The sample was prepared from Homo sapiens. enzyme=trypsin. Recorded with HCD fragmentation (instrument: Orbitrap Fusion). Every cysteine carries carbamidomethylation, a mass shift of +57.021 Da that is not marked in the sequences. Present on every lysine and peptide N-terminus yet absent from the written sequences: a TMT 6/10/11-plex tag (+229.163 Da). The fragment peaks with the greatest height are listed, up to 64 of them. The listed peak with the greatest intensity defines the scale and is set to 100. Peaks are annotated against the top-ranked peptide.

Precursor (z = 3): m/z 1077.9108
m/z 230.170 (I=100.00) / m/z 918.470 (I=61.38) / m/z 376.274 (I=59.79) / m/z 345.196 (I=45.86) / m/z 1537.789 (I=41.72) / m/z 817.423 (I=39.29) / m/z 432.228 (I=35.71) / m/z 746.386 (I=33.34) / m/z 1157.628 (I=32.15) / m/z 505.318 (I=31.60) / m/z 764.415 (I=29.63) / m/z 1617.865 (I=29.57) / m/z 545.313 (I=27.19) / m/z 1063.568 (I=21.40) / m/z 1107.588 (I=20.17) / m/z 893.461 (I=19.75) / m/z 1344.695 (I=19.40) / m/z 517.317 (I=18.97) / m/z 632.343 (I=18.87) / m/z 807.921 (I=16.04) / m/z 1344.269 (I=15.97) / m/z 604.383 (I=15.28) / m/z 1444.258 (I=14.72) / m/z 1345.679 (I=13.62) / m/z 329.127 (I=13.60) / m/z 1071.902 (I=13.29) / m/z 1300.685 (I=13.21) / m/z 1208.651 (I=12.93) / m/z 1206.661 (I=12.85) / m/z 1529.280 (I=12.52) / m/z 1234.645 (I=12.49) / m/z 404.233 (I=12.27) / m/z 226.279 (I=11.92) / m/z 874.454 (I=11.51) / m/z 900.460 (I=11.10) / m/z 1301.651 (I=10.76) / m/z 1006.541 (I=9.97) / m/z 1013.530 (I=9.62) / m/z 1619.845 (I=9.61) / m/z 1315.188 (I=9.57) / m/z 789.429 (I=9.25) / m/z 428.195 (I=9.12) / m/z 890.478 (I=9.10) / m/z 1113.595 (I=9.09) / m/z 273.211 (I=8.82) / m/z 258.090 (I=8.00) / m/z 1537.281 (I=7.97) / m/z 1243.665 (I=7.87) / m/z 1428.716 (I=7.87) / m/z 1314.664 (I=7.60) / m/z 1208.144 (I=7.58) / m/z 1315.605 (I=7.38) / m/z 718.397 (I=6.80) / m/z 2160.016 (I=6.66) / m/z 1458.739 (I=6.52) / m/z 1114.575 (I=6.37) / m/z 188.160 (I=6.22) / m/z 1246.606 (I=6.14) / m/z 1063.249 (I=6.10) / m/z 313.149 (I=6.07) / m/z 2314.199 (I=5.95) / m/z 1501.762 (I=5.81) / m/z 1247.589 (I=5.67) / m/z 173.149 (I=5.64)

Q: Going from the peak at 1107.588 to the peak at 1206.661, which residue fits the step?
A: Difference 99.073, in line with valine (V) (residue mass 99.068).

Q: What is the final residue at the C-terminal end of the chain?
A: Lysine, i.e. K.

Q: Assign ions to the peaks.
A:
m/z 376.274: y1+
m/z 505.318: y2+
m/z 604.383: y3+
m/z 764.415: y4+
m/z 893.461: y5+
m/z 1006.541: y6+
m/z 1107.588: y7+
m/z 1206.661: y8+
m/z 1617.865: y13+
m/z 1157.628: y19++
m/z 1208.144: y20++
m/z 1243.665: y21++
m/z 1300.685: y22++
m/z 1444.258: y25++
m/z 345.196: b1+
m/z 432.228: b2+
m/z 545.313: b3+
m/z 632.343: b4+
m/z 746.386: b5+
m/z 817.423: b6+
m/z 918.470: b7+
m/z 1458.739: b12+
m/z 807.921: b13++
m/z 1013.530: b18++
m/z 1113.595: b20++
m/z 1234.645: b22++
m/z 1314.664: b23++
m/z 1428.716: b25++
m/z 900.460: b7-H2O+
m/z 404.233: a2+
m/z 517.317: a3+
m/z 789.429: a6+
m/z 890.478: a7+
m/z 1071.902: prec-H2O+++
m/z 258.090: int PC
m/z 313.149: int PSGA
m/z 329.127: int PCA
m/z 428.195: int PCAV
m/z 230.170: intact tag
m/z 1208.651: y20++ isotope

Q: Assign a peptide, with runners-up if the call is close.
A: DSLSNATPCAVLRPSGAVVTLECVEK
Estimated confidence: 99%